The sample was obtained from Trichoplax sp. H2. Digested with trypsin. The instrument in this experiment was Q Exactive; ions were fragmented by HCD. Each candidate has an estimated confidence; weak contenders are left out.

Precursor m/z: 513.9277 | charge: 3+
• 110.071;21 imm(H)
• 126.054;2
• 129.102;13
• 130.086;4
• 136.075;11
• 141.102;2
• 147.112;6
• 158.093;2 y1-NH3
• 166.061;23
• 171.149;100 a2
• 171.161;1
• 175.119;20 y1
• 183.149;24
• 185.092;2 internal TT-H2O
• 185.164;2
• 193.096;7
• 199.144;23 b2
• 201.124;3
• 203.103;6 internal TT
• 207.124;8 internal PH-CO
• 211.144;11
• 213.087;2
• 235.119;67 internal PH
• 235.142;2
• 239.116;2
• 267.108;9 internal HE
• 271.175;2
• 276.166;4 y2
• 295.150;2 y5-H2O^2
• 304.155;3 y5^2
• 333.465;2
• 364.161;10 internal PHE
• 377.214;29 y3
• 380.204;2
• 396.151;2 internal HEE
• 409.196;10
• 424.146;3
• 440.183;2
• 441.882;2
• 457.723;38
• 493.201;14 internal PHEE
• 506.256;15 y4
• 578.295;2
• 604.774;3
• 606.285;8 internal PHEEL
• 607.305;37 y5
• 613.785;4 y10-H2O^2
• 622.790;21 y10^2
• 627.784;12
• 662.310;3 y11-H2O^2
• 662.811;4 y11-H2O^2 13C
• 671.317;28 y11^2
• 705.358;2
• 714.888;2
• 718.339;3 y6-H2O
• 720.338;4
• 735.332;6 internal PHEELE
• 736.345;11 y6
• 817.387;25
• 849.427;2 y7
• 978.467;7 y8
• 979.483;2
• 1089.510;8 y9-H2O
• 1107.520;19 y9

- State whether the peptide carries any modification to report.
  No modifications to list.

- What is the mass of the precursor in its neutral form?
  In daltons, 1538.761, from (m/z − 1.00728) × 3.

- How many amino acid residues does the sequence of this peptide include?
  A total of 13 residues.

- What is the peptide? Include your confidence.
  * VVPHEELETETTR (confidence 99%)

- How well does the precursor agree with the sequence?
  By calculation the m/z is 513.9265, which means an error of +2.3 ppm.

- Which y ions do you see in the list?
  y1, y2, y3, y4, y5, y6, y7, y8, y9, y10 and y11.